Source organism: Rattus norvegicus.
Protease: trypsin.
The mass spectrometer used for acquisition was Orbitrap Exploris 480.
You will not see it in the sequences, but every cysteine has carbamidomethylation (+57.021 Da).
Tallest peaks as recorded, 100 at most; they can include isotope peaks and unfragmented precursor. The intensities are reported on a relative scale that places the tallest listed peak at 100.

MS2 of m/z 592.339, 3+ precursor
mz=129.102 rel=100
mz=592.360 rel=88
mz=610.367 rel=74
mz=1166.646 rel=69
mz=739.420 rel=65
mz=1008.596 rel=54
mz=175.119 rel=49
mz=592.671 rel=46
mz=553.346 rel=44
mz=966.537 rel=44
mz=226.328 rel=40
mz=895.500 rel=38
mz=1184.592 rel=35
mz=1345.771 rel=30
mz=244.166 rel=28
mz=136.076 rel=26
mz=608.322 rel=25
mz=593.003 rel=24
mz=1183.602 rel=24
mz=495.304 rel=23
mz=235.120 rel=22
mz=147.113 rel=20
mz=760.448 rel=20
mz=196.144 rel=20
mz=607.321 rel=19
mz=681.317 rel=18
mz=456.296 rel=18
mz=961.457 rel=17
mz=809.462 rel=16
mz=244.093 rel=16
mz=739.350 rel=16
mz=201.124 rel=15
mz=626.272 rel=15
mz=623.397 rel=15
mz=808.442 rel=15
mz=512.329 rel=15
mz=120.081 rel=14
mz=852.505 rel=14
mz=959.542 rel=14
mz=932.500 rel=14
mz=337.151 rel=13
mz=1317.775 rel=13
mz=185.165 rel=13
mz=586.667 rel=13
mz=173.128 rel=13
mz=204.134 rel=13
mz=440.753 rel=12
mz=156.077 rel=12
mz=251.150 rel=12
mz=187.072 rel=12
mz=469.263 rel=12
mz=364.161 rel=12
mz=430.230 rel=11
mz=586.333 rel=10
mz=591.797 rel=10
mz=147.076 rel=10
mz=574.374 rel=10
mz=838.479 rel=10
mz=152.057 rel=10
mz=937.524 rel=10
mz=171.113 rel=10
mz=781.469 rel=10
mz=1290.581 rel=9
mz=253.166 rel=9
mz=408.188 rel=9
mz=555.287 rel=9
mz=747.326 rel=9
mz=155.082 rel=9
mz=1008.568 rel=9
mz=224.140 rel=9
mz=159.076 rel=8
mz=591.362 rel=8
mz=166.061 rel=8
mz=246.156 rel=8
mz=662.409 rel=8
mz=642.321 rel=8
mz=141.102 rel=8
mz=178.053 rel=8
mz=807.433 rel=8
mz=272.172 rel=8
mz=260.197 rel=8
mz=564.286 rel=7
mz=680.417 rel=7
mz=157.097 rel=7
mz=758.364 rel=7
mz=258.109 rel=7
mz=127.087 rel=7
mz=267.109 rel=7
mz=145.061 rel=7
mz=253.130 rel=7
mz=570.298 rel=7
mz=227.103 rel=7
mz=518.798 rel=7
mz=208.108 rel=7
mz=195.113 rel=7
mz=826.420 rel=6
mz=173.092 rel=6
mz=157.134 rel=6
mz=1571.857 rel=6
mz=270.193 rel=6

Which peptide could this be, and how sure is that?
LRGPAKGEAGVEGPPLAR
Confidence: very likely
Not ruled out: none found

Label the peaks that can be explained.
127.087	b2-NH3^2+
175.119	y1
246.156	y2
253.166	b2-NH3
258.109	int GEA
270.193	b2
440.753	b9^2+
456.296	y4
469.263	b10^2+
495.304	b5
518.798	b11^2+
553.346	y5
586.333	parent-H2O^3+
586.667	parent-H2O^3+ iso1
610.367	y6
623.397	b6
662.409	b7-H2O
680.417	b7
781.469	a8
809.462	b8
838.479	y8
895.500	y9
937.524	b10
966.537	y10